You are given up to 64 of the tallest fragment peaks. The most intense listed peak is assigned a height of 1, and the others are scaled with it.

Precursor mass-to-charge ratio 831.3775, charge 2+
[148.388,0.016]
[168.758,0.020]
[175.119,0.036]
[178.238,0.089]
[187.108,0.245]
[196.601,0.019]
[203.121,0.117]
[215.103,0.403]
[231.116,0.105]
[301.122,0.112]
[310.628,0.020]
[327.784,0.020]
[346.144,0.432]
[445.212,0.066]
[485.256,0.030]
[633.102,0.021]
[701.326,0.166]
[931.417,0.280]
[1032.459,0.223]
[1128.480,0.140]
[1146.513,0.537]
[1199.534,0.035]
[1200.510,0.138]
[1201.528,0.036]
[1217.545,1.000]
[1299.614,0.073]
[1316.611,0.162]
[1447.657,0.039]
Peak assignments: 175.119 y1; 485.256 y3; 701.326 y5; 931.417 y7; 1032.459 y8; 1146.513 y9; 1217.545 y10; 1316.611 y11; 1447.657 y12; 215.103 b2; 346.144 b3; 445.212 b4; 1199.534 y10-H2O; 1200.510 y10-NH3; 187.108 a2; 203.121 internal-VM-CO; 231.116 internal-VM
ID: DVMVANTTESEFYR
ID confidence: 0.99
Chemical formula: C71H108N18O26S
Calculated monoisotopic mass: 1660.7403 Da
Share of listed intensity explained: 88%
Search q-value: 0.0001
Protein: Pulmonary surfactant-associated protein B (LOC113497828, A0A7E5VYH6)
Protein positions: 424-437
Taxon: Trichoplusia ni
Neutral mass: 1660.740 Da
Order taken from the database: D1-V2, T8-E9, S10-E11, F12-Y13

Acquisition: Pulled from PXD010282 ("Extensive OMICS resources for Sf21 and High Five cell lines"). The study's record names Spodoptera frugiperda and Trichoplusia ni. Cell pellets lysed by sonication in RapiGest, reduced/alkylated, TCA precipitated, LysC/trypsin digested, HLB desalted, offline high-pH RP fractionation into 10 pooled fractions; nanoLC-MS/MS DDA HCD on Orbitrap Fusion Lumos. Sample details: strain: High Five; material: cells; extract: tryptic peptides, high pH reversed-phase prefractionated; method: MaxQuant Andromeda peak list, HCD FTMS. The proteins had been digested by trypsin. The software merged each recognised isotope cluster into one peak at charge 1.